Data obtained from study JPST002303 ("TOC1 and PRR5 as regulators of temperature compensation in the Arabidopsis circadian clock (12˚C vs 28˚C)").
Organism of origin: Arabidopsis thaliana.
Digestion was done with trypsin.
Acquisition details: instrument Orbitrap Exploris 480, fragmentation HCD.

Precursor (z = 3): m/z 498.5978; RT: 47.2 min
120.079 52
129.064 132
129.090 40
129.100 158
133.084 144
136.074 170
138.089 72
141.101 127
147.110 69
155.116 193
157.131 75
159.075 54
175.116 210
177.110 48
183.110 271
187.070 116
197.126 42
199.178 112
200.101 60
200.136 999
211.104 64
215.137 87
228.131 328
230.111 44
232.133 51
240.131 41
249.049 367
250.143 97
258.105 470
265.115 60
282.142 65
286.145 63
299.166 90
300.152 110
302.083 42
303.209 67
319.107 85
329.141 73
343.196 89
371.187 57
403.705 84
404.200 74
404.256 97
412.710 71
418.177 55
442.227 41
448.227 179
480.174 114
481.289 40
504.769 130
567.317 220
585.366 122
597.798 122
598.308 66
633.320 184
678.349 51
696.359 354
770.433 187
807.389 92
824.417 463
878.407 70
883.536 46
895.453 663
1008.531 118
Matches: {"NLAGEIAQEYTKR at M+1": "90%"}
PTMs: none
Elemental formula: C64H105N19O22
Measured neutral mass: 1492.772 Da (M+1 peak)
Residues the ladder does not order: N1-L2, G4-E5
Fragment assignments:
120.079 52 ?
129.064 132 AG internal
129.090 40 ?
129.100 158 ?
133.084 144 ?
136.074 170 imm. Y
138.089 72 ?
141.101 127 ?
147.110 69 ?
155.116 193 ?
157.131 75 ?
159.075 54 GE-CO internal
175.116 210 y1
177.110 48 ?
183.110 271 ?
187.070 116 GE internal
197.126 42 ?
199.178 112 ?
200.101 60 AQ internal
200.136 999 a2
211.104 64 b2-NH3
215.137 87 ?
228.131 328 b2
230.111 44 QE-CO internal
232.133 51 ?
240.131 41 ?
249.049 367 ?
250.143 97 ?
258.105 470 QE internal
265.115 60 YT internal
282.142 65 b3-NH3
286.145 63 ?
299.166 90 b3
300.152 110 GEI internal
302.083 42 ?
303.209 67 y2
319.107 85 ?
329.141 73 AQE internal
343.196 89 ?
371.187 57 LAGE internal
403.705 84 y6-H2O(2+)
404.200 74 y6-NH3(2+)
404.256 97 y3
412.710 71 y6(2+)
418.177 55 ?
442.227 41 ?
448.227 179 y7(2+)
480.174 114 ?
481.289 40 ?
504.769 130 y8(2+)
567.317 220 y4
585.366 122 ?
597.798 122 y10(2+)
598.308 66 b6
633.320 184 y11(2+)
678.349 51 y5-H2O
696.359 354 y5
770.433 187 ?
807.389 92 y6-NH3
824.417 463 y6
878.407 70 ?
883.536 46 ?
895.453 663 y7
1008.531 118 y8